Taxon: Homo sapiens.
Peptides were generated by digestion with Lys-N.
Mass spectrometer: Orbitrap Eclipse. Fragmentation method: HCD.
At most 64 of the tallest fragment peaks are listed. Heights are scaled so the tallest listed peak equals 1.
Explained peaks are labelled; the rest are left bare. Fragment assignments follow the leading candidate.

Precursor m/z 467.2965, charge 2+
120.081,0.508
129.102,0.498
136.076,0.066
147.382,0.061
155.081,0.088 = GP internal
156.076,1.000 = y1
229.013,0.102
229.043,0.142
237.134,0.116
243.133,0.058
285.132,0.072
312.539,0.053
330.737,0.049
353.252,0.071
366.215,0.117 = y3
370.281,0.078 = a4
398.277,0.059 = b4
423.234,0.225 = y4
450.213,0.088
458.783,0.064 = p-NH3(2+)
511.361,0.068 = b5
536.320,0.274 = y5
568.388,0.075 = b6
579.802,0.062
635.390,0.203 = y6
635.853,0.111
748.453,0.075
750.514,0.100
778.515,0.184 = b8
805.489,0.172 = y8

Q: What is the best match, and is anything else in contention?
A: KGLVLGPIH (99%)